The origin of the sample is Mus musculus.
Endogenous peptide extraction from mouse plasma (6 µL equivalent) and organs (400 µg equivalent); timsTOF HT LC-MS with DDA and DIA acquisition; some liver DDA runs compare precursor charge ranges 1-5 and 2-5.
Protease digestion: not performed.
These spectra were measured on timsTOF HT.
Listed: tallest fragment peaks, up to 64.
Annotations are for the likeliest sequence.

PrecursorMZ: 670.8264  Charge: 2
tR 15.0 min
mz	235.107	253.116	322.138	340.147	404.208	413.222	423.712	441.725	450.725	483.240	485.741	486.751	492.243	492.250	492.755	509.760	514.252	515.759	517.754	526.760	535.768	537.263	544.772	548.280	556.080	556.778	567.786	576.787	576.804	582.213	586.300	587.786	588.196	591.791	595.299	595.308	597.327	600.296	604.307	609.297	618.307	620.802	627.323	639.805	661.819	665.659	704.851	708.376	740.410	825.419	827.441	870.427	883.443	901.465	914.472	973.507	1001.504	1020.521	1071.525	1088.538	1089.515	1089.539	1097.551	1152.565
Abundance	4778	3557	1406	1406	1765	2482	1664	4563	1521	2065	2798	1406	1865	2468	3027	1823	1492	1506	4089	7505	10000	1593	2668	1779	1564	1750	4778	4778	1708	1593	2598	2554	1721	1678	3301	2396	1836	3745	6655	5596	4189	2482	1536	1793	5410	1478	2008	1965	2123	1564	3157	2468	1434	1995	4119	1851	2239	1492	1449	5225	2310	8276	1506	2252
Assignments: y2-H2O at 235.107, y2 at 253.116, y3-H2O at 322.138, y3 at 340.147, b11-H2O++ at 492.250, b11-H2O++ 13C at 492.755, b12-H2O++ at 535.768, b12++ at 544.772, y11++ at 548.280, y12-H2O++ at 567.786, y12++ at 576.787, b13-H2O++ at 609.297, b13++ at 618.307, b7 at 627.323, precursor-H2O++ at 661.819, b8 at 740.410, b9 at 827.441, y8 at 870.427, b10 at 914.472, a11 at 973.507, b11 at 1001.504, b12-NH3 at 1071.525, b12 at 1088.538, y12 at 1152.565
Rank 1: TSGPGARISSSSFS, probability 0.99
Modifications: none | Theoretical neutral mass: 1339.6368 Da | Matched intensity: 45% | Organism: Mus musculus | Residues the ladder does not order: T1-S2, P4-A6